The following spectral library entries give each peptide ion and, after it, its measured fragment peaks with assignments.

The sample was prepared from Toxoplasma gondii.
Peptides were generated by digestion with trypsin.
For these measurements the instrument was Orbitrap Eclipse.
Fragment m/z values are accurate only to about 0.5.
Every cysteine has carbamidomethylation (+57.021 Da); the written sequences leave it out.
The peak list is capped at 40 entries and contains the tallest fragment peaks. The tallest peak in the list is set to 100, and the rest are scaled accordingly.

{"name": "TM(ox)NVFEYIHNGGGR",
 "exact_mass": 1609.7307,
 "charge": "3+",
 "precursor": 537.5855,
 "mz": [120.10, 129.00, 136.09, 157.10, 171.15, 185.13, 199.18, 213.13, 227.21, 249.14, 277.18, 283.19, 314.25, 361.37, 423.10, 437.32, 460.21, 472.36, 480.64, 482.58, 502.02, 519.60, 528.60, 529.33, 535.29, 540.36, 567.32, 575.52, 597.42, 627.44, 682.14, 698.40, 710.34, 718.30, 723.56, 735.47, 799.49, 843.52, 846.55, 847.55],
 "h": [49.0, 19.7, 100.0, 17.1, 18.1, 25.2, 48.3, 17.1, 24.8, 73.4, 37.5, 22.4, 17.3, 22.6, 19.1, 17.4, 26.9, 21.1, 49.0, 23.0, 37.1, 28.2, 32.0, 30.2, 20.9, 21.8, 26.0, 47.4, 48.6, 51.1, 34.0, 37.1, 23.4, 17.6, 18.2, 44.5, 72.4, 16.9, 23.4, 21.4],
 "ann": ["imm(F)", "", "imm(Y)", "y1-H2O", "", "", "", "", "", "b2", "", "", "", "", "", "y8^2+", "y5", "", "", "", "y9^2+", "", "", "", "", "", "", "y10^2+", "y6", "", "y12^2+", "", "y7", "", "", "", "", "", "", ""]}
How sure: very strong, 99%

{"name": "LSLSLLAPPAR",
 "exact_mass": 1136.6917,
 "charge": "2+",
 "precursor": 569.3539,
 "mz": [84.04, 86.09, 101.98, 120.13, 129.04, 147.09, 173.22, 175.14, 201.16, 212.14, 240.12, 241.14, 258.15, 270.18, 296.21, 297.18, 350.16, 351.22, 368.24, 369.24, 383.30, 396.22, 440.32, 441.30, 496.34, 511.38, 512.37, 524.29, 611.38, 612.40, 624.47, 625.43, 724.48, 725.51, 737.57, 738.59, 824.62, 825.61, 880.57, 881.57],
 "h": [8.6, 36.3, 9.9, 10.1, 48.9, 12.5, 9.6, 26.7, 23.0, 9.2, 32.4, 10.3, 11.5, 9.7, 16.9, 37.6, 8.5, 15.9, 36.7, 10.0, 21.3, 16.1, 75.6, 21.8, 14.9, 66.9, 14.4, 15.5, 68.2, 20.9, 60.5, 22.0, 100.0, 40.5, 21.5, 10.6, 37.8, 15.2, 68.9, 32.5],
 "ann": ["", "", "", "", "", "", "a2", "y1", "b2", "", "", "", "", "", "b3-H2O", "", "", "", "", "", "b4-H2O", "", "y4", "y4 iso1", "b5-H2O", "y5", "y5 iso1", "", "", "", "y6", "y6 iso1", "", "", "y7", "y7 iso1", "y8", "y8 iso1", "", ""]}
How sure: very strong, 99%

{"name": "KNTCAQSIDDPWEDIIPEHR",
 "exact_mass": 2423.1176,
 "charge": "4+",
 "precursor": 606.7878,
 "mz": [129.09, 133.05, 159.07, 175.10, 256.23, 269.73, 284.15, 312.21, 386.58, 413.24, 442.35, 443.25, 459.04, 504.37, 528.24, 529.28, 538.39, 539.34, 540.31, 547.36, 575.31, 584.60, 592.41, 597.54, 601.99, 641.49, 642.43, 646.57, 647.45, 651.46, 703.51, 754.58, 764.54, 772.48, 773.42, 790.50, 879.59, 880.60, 1008.58, 1009.58],
 "h": [18.6, 10.9, 15.4, 13.1, 11.4, 19.4, 11.4, 15.5, 14.1, 11.7, 14.0, 10.8, 11.1, 18.4, 21.9, 12.1, 100.0, 38.1, 13.5, 22.6, 21.2, 11.8, 15.3, 18.2, 13.8, 23.4, 12.1, 53.0, 12.4, 18.8, 14.8, 11.9, 19.1, 19.0, 13.5, 16.5, 29.1, 13.8, 24.5, 16.0],
 "ann": ["", "", "imm(W)", "y1", "", "y4^2+", "", "y2", "", "", "", "", "", "b4", "", "", "y4", "y4 iso1", "", "a5", "b5", "", "", "", "", "", "", "y10^2+", "", "y5", "b6", "", "y6", "b7-H2O", "", "b7", "y7", "y7 iso1", "y8", "y8 iso1"]}
How sure: very strong, 99%